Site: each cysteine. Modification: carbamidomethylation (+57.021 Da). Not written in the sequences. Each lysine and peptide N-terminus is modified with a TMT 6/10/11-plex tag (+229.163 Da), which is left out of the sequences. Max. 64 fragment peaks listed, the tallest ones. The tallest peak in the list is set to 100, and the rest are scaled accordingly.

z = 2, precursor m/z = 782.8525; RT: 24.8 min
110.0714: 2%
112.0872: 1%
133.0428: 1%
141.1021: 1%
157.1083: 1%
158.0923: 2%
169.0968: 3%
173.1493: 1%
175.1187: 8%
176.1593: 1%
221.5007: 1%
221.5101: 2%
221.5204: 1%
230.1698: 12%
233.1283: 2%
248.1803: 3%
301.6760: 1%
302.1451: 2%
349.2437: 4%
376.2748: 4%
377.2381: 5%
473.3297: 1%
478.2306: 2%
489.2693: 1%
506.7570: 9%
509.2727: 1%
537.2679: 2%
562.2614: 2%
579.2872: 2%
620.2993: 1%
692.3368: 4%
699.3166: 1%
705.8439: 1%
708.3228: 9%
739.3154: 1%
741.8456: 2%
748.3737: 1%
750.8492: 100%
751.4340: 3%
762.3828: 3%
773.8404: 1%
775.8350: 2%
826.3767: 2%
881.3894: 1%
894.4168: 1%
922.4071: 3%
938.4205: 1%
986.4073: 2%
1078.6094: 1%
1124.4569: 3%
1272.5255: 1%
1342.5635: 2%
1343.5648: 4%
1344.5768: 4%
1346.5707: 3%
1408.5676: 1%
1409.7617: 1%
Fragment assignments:
175.1187 y1
579.2872 y5
739.3154 y6
881.3894 y8
377.2381 b1
537.2679 b2
826.3767 b5
986.4073 b6
157.1083 y1-H2O
158.0923 y1-NH3
302.1451 y3-NH3
562.2614 y5-NH3
1124.4569 y10-CH4SO
762.3828 b5-CH4SO
922.4071 b6-CH4SO
349.2437 a1
509.2727 a2
750.8492 precursor-CH4SO++
773.8404 precursor-H2O++
112.0872 R-NH3 immonium
133.0428 C(cam) immonium
230.1698 cleaved tag
Top hit: FCM[Oxidation]AACPYGSR
How sure: 90%
Formula: C63[13C]4H102N17[15N]O19S3; Calculated monoisotopic mass: 1563.6835 Da; Precursor error: +4.4 ppm; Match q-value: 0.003; Residues whose order the peaks leave open: P7-S10

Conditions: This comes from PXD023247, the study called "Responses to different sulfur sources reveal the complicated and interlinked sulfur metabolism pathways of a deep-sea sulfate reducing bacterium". The sample was obtained from Oceanidesulfovibrio marinus. Sample conditions: run type: fraction series; strain: CS1; material: cells. Protease used: trypsin. The measurements used Q Exactive Plus as the mass spectrometer and HCD for fragmentation.